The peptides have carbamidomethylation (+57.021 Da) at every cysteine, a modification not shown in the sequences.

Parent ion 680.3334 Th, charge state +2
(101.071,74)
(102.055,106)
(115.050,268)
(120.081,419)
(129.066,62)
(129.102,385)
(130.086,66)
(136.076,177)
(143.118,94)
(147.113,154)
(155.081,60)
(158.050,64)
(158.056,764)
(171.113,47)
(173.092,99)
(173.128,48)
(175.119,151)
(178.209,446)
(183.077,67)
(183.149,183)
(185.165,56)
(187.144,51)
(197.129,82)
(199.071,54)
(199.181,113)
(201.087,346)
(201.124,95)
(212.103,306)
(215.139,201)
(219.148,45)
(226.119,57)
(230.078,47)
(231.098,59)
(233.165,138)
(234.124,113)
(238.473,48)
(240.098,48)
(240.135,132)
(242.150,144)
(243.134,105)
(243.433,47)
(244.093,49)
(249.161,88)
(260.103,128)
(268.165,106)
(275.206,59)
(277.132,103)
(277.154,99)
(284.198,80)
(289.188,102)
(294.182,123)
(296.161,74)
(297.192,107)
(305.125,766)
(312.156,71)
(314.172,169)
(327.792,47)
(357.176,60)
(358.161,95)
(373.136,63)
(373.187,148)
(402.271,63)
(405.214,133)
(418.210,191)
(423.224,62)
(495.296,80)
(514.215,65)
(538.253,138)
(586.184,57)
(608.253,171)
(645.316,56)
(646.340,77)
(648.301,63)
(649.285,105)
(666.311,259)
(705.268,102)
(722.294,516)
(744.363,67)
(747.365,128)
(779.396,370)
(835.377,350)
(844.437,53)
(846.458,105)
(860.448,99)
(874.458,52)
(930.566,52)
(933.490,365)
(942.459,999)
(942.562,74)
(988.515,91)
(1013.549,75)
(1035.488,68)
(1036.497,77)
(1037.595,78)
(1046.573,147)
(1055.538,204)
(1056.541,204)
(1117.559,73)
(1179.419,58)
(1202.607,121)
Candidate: [+42.0106]-N[+0.9840]FIYLQDEFK [fairly high, 85%] or something unlisted [very low, 15%]
Modifications: acetylation on the N-terminus and deamidation on N1; Elemental formula: C65H90N12O20; Monoisotopic mass: 1358.6394 Da; Precursor error: +9.4 ppm; Matched intensity: 30%; Bonds covered: 9 of 9; Measured neutral mass: 1358.652 Da; Order not shown by the fragments: none
Assignments:
y1 +K 147.113
y2 +F 294.182
y3 +E 423.224
y4 +D 538.253
y5 +Q 666.311
y6 +L 779.396
y7 +Y 942.459
y8 +I 1055.538
y9 +F 1202.607
y1-H2O 129.102
y1-NH3 130.086
y2-NH3 277.154
y3-H2O 405.214
y5-H2O 648.301
y5-NH3 649.285
internal LQD 357.176
internal QDE 373.136
imm. Q 101.071
imm. E 102.055
imm. F 120.081
imm. Y 136.076
y8 iso1 1056.541

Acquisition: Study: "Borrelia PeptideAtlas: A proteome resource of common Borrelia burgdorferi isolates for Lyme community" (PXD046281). The analysed material came from Borreliella burgdorferi. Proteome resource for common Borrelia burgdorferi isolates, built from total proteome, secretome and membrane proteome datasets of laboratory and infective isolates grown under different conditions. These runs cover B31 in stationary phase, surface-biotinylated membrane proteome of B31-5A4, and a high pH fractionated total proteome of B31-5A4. Conditions of this sample: run type: fraction series; strain: B31-5A4; extract: total proteome, high pH reversed-phase fractionation; fraction: fraction 13.